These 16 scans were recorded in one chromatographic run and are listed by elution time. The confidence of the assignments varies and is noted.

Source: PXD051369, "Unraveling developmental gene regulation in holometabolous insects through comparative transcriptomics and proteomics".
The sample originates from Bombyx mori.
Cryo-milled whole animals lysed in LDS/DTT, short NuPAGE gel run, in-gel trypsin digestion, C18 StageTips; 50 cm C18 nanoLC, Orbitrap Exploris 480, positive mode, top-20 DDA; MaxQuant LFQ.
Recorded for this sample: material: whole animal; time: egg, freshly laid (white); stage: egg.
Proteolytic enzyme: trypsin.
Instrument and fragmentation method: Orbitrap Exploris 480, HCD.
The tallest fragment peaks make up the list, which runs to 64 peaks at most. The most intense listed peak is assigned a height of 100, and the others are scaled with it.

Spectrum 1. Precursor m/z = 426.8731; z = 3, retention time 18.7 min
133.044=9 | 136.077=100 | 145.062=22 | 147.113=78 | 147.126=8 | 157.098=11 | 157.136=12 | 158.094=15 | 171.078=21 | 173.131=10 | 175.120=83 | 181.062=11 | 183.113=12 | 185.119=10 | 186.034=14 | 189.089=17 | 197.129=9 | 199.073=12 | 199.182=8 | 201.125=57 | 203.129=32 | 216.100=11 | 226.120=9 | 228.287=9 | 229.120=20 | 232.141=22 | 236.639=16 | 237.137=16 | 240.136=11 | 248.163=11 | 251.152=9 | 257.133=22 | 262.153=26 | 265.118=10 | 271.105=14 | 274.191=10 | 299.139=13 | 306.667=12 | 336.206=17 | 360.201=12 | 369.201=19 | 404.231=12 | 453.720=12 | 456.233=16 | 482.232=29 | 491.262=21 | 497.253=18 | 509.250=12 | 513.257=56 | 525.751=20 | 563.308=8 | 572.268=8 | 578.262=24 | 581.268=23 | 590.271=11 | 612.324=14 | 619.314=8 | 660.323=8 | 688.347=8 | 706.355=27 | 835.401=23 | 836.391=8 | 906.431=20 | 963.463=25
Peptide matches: unknown

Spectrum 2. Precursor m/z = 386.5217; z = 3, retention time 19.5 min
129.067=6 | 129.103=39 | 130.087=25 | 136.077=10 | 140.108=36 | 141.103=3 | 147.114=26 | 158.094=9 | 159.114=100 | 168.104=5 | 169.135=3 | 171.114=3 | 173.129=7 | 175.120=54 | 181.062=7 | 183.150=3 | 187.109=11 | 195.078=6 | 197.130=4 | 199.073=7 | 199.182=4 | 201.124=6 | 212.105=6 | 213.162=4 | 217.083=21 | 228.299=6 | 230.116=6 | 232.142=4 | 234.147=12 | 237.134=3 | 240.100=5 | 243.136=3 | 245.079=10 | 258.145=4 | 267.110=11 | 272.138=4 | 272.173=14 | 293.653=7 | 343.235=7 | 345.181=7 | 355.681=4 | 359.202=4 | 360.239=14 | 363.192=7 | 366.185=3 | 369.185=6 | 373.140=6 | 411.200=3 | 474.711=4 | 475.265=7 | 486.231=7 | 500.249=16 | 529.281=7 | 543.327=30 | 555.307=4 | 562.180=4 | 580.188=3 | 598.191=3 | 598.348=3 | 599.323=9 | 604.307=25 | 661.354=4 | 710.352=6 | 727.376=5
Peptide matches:
  SVDEQVHESK - 99%
Mods: none; Intensity explained: 40%
Peak annotations: y1 at 147.114 | y2 at 234.147 | y3 at 363.192 | y4 at 500.249 | y5 at 599.323 | y6 at 727.376 | y8++ at 486.231 | b2 at 187.109 | y1-H2O at 129.103 | y1-NH3 at 130.087 | y3-H2O at 345.181 | y6-NH3 at 710.352 | y6-NH3++ at 355.681 | a2 at 159.114 | internal-DEQ at 373.140

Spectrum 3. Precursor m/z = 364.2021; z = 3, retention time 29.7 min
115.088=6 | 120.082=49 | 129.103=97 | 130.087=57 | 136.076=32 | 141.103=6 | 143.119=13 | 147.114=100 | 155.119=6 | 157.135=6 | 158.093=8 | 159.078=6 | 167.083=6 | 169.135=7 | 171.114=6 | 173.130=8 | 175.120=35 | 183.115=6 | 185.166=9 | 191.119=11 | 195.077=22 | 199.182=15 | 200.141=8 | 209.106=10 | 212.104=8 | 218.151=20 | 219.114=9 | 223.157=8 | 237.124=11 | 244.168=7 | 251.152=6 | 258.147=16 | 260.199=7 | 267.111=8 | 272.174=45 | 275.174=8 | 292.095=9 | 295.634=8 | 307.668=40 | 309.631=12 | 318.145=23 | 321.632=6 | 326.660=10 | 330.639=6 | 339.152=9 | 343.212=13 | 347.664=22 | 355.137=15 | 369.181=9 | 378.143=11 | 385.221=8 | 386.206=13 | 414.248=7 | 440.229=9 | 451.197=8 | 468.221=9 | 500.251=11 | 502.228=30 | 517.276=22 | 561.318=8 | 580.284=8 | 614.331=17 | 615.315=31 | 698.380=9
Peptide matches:
  LAHAHFAPAR - 60%
Peak annotations: y1 at 175.120 | y3 at 343.212 | y4 at 414.248 | y5 at 561.318 | y6 at 698.380 | y1-NH3 at 158.093 | a2 at 157.135 | F immonium at 120.082

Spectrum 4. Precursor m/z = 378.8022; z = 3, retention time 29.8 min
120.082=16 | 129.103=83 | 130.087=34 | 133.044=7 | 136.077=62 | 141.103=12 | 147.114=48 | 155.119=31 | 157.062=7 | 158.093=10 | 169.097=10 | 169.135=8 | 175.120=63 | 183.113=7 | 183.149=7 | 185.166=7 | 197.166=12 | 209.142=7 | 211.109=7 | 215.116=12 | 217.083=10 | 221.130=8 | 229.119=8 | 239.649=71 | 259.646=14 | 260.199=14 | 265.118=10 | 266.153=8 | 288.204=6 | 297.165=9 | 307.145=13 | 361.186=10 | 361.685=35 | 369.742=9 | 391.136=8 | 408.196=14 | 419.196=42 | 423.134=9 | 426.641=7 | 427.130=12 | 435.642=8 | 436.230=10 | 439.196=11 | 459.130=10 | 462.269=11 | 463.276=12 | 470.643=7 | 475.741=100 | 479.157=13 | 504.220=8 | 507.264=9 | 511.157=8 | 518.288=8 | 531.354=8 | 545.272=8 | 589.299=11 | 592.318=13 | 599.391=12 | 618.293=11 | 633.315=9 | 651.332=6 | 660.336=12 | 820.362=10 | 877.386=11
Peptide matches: no confident match

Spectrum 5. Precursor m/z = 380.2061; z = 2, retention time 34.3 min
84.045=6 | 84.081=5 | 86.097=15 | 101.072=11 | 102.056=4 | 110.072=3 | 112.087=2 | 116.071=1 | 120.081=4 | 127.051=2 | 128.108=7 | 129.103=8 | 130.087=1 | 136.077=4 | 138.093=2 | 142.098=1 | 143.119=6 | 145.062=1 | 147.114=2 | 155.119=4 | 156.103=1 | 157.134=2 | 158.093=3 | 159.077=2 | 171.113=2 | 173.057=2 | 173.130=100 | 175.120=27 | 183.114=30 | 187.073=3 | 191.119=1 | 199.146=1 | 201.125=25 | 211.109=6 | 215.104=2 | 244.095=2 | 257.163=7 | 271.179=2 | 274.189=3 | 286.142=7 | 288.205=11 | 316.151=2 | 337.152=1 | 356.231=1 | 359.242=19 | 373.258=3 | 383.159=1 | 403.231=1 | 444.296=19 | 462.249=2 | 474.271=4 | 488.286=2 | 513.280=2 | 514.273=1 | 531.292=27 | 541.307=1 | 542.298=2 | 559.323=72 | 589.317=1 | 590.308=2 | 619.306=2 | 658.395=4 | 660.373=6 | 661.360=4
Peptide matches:
  EVGDALR - 90%
Mods: none; Intensity explained: 32%
Peak annotations: y1 at 175.120 | y2 at 288.205 | y3 at 359.242 | y4 at 474.271 | y5 at 531.292 | b3 at 286.142 | y1-NH3 at 158.093 | y2-NH3 at 271.179 | y5-H2O at 513.280 | b2-H2O at 211.109 | b4-H2O at 383.159 | a1 at 102.056 | a2 at 201.125 | internal-GDA at 244.095 | E-H2O immonium at 84.045 | L/I immonium at 86.097 | R-NH3 immonium at 112.087

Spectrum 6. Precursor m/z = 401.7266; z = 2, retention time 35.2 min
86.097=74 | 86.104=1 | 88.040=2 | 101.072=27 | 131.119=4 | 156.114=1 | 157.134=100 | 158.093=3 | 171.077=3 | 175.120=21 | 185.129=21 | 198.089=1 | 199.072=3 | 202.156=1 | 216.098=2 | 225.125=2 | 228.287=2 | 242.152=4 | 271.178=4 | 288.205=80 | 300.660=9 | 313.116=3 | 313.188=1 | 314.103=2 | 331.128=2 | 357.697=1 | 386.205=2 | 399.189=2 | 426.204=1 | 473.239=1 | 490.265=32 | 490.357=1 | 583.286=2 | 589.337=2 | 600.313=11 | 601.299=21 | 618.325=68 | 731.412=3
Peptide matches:
  ALQSDLR - 80%
Peak annotations: y1 at 175.120 | y2 at 288.205 | y4 at 490.265 | y5 at 618.325 | y6 at 731.412 | b2 at 185.129 | b3 at 313.188 | y1-NH3 at 158.093 | y2-NH3 at 271.178 | y3-NH3 at 386.205 | y4-NH3 at 473.239 | y5-H2O at 600.313 | y5-NH3 at 601.299 | y5-H2O++ at 300.660 | y6-NH3++ at 357.697 | a2 at 157.134 | internal-QS-H2O at 198.089 | internal-QS at 216.098 | internal-LQ at 242.152 | internal-QSD-H2O at 313.116 | internal-QSD at 331.128 | L/I immonium at 86.097 | D immonium at 88.040 | Q immonium at 101.072

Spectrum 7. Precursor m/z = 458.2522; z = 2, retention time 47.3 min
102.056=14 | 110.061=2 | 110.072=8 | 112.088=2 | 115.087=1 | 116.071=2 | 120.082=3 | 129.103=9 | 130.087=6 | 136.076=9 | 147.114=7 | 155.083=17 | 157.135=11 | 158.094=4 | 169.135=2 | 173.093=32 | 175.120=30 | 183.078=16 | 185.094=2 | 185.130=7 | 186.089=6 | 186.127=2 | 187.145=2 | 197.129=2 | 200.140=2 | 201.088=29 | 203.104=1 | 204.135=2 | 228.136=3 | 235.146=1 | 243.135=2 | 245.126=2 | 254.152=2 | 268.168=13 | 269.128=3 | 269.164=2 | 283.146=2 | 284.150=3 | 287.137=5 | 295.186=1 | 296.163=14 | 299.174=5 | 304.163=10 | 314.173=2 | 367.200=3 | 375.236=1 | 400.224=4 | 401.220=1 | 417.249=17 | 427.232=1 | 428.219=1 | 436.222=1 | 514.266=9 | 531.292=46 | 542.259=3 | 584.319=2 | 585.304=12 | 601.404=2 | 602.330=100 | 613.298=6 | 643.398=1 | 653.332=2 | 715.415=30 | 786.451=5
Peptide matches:
  EAIANLER - 99%
Mods: none; Intensity explained: 77%
Peak annotations: y1 at 175.120 | y2 at 304.163 | y3 at 417.249 | y4 at 531.292 | y5 at 602.330 | y6 at 715.415 | y7 at 786.451 | b2 at 201.088 | b3 at 314.173 | y1-NH3 at 158.094 | y2-NH3 at 287.137 | y3-NH3 at 400.224 | y4-NH3 at 514.266 | y5-H2O at 584.319 | y5-NH3 at 585.304 | b2-H2O at 183.078 | b3-H2O at 296.163 | b4-H2O at 367.200 | a1 at 102.056 | a2 at 173.093 | internal-AI-CO at 157.135 | internal-AI at 185.130 | internal-AN at 186.089 | internal-NL-CO at 200.140 | internal-NL at 228.136 | internal-LE at 243.135 | internal-IAN at 299.174 | internal-ANLE at 428.219 | R-NH3 immonium at 112.088

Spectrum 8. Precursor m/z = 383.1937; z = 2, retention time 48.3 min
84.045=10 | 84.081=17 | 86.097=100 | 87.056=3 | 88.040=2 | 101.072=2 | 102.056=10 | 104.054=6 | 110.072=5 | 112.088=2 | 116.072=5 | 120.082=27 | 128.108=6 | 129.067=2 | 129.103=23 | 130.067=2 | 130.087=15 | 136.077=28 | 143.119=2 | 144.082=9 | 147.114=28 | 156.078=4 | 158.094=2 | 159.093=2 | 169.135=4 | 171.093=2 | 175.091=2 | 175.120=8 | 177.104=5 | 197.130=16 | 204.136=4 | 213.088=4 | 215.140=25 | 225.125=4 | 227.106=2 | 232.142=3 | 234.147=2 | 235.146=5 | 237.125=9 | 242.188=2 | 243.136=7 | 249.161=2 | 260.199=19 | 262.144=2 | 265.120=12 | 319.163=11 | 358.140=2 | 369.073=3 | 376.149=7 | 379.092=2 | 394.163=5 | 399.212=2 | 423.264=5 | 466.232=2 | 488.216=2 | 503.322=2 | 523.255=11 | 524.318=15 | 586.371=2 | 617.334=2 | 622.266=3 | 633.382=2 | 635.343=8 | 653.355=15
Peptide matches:
  ELGFGDK - 85%
Mods: none; Intensity explained: 53%; Organism: Bombyx mori
Peak annotations: y1 at 147.114 | y2 at 262.144 | y3 at 319.163 | y4 at 466.232 | y5 at 523.255 | b2 at 243.136 | y1-H2O at 129.103 | y1-NH3 at 130.087 | b2-H2O at 225.125 | a1 at 102.056 | a2 at 215.140 | E-H2O immonium at 84.045 | K-NH3 immonium at 84.081 | L/I immonium at 86.097 | D immonium at 88.040 | F immonium at 120.082

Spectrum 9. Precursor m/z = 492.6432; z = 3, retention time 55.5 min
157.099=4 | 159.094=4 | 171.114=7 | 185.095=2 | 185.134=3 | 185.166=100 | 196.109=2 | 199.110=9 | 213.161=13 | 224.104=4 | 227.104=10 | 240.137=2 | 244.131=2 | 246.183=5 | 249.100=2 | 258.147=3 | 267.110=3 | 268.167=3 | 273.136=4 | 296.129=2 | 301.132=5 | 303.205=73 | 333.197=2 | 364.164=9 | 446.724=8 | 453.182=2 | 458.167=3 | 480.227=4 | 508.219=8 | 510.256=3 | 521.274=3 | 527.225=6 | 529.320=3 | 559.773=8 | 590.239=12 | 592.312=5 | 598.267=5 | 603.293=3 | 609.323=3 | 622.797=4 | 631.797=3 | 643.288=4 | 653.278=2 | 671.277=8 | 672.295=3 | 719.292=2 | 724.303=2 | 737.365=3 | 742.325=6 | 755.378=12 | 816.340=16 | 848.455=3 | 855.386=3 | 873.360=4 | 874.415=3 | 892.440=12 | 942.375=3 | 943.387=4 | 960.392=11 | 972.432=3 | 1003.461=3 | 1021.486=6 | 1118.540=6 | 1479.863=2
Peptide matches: no confident match

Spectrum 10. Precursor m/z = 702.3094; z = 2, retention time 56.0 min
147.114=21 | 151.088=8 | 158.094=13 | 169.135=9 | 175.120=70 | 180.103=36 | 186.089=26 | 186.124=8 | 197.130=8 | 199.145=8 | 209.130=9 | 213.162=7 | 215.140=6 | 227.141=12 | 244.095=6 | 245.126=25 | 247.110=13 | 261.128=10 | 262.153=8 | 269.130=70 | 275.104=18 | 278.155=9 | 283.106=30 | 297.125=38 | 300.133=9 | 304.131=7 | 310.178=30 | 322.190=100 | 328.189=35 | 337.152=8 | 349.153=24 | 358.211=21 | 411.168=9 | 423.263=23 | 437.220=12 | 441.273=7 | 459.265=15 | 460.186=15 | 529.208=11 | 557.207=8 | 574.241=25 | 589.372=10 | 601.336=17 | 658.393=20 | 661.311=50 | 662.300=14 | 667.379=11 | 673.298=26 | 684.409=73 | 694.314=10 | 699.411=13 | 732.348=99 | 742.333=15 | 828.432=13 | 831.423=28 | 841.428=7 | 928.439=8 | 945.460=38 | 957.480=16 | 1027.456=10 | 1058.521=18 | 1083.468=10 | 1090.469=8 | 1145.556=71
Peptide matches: not identified

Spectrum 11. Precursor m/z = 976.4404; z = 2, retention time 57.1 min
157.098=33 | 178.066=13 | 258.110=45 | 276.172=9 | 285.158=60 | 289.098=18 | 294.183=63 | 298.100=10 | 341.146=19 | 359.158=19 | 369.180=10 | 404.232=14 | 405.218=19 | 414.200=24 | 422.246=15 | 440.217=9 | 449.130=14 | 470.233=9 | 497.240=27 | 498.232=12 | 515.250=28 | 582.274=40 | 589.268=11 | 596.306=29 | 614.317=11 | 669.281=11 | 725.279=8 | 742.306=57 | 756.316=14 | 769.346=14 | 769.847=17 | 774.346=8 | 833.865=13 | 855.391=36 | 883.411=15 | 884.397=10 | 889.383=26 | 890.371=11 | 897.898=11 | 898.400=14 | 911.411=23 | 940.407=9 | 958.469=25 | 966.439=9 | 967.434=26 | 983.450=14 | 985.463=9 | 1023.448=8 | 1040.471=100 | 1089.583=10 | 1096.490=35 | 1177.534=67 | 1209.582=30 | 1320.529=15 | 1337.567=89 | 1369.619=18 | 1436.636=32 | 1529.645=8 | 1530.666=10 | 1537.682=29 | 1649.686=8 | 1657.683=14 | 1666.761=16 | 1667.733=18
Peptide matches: unassigned

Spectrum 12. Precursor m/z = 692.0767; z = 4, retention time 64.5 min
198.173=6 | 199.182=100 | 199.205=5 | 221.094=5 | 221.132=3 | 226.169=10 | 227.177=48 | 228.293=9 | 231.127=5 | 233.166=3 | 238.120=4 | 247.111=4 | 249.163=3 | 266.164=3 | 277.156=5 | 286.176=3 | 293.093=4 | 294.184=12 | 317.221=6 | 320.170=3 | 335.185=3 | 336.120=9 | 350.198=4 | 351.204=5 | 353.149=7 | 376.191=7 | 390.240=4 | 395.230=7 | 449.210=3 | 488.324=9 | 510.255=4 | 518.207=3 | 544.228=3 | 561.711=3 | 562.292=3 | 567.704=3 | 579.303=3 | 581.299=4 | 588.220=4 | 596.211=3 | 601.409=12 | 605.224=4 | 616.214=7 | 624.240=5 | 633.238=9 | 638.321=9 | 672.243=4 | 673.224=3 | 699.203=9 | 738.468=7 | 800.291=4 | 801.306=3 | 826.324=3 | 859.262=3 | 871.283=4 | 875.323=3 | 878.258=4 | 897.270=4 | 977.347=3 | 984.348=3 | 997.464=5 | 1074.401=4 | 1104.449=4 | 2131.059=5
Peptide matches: no reliable match

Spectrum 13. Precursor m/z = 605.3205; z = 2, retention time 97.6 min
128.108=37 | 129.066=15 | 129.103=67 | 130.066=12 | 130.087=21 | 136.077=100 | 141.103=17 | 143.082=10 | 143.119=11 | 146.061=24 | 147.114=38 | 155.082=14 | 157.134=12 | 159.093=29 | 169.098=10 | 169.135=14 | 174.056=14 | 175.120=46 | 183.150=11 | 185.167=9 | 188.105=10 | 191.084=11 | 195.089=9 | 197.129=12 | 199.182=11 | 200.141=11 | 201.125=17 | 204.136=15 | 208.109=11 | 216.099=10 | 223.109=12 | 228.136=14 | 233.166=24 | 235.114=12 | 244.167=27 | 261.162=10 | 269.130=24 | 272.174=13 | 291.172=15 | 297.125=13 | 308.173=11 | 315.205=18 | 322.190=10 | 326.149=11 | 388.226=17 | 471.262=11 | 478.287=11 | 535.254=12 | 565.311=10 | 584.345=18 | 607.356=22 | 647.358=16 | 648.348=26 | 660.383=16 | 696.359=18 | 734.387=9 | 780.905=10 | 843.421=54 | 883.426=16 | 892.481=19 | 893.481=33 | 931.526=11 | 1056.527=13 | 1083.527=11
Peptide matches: no confident match

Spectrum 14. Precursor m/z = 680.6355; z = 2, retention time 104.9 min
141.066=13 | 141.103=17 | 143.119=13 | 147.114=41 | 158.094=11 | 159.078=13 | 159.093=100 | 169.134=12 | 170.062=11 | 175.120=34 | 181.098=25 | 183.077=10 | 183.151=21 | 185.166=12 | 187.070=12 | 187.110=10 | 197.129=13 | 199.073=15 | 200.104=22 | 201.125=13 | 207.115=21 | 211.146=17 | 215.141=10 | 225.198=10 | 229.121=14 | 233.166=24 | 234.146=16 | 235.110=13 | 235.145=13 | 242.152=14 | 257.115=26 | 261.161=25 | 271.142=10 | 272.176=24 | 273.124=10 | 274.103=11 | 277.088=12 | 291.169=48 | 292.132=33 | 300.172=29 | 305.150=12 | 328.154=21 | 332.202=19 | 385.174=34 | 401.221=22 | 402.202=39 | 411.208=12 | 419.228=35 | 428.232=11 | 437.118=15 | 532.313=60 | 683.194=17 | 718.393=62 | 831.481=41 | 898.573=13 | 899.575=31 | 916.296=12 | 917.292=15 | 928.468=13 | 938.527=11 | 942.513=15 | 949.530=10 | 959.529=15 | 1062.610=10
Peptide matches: no confident match

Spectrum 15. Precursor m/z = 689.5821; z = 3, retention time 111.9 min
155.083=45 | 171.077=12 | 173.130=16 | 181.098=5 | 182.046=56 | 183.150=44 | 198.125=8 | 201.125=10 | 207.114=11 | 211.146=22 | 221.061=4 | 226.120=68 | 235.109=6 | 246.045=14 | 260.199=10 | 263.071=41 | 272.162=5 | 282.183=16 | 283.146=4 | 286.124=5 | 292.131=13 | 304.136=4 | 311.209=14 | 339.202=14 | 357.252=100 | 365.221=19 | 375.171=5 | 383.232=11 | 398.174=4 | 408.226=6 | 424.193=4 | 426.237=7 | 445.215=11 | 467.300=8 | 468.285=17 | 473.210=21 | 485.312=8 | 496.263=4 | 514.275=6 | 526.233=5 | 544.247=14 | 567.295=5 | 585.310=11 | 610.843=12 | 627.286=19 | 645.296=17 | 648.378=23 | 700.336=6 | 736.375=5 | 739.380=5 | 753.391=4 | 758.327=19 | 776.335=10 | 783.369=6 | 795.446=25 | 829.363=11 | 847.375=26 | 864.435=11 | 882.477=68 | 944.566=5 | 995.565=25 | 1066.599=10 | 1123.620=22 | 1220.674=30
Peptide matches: no peptide assigned
Seems to contain ions of: DM[Oxidation]PIATMAPGALSFYQPLK (3+), giving y2 at 260.199 | b2 at 263.071 | y3 at 357.252 | y4 at 485.312 | b5 at 544.247 | b6 at 645.296 | b7 at 776.335 | b8 at 847.375 | y7 at 882.477 | y9 at 1066.599 | y10 at 1123.620 | y11 at 1220.674

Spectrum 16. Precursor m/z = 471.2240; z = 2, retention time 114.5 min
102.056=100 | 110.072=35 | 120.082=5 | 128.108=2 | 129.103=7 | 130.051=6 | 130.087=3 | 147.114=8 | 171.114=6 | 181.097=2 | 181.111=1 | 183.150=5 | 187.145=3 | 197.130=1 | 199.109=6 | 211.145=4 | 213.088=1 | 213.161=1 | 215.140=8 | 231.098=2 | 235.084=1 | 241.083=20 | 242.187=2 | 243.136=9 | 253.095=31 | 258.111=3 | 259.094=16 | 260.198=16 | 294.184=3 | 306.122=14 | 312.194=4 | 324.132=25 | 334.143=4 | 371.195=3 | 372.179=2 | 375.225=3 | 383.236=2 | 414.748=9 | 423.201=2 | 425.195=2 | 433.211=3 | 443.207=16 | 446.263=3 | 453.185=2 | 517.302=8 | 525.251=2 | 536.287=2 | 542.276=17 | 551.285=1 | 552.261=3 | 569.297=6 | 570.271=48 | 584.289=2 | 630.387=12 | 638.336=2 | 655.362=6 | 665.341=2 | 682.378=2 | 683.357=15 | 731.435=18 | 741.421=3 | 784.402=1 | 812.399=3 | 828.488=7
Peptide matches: not identified